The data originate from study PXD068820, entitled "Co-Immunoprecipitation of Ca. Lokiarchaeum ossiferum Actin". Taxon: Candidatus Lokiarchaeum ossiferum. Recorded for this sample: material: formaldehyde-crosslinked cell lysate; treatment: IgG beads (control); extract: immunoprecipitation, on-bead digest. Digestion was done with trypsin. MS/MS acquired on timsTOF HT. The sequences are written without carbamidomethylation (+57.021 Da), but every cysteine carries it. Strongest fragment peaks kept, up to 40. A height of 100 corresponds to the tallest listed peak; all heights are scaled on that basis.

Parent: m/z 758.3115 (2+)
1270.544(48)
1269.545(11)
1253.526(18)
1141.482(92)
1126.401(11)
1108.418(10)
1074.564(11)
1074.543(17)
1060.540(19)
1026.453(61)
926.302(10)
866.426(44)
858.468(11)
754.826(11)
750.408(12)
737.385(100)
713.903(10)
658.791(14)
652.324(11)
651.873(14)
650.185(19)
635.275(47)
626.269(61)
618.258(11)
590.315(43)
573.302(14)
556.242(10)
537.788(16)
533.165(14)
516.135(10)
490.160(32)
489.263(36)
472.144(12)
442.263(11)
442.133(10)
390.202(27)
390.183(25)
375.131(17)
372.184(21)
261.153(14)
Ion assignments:
m/z 261.15: y2 +NK
m/z 390.20: y3 +E
m/z 489.26: y4 +V
m/z 590.32: y5 +T
m/z 737.39: y6 +F
m/z 866.43: y7 +E
m/z 1026.45: y8 +C
m/z 1141.48: y9 +D
m/z 1269.55: y10 +Q
m/z 635.28: y10²⁺
m/z 375.13: b3 +DMQ
m/z 490.16: b4 +D
m/z 650.19: b5 +C
m/z 926.30: b7 +EF
m/z 1126.40: b9 +TV
m/z 372.18: y3-H2O
m/z 626.27: y10-H2O²⁺
m/z 472.14: b4-H2O
m/z 1108.42: b9-H2O
m/z 533.17: int(QDCE)
Candidates:
- DMQDCEFTVENK (firm, 99%)
Mods: only the fixed ones | Theoretical neutral mass: 1514.6017 Da | Error: +4.4 ppm | Organism: Candidatus Lokiarchaeum | Precursor neutral mass: 1514.608 Da | Residues the ladder does not order: D1-M2, N11-K12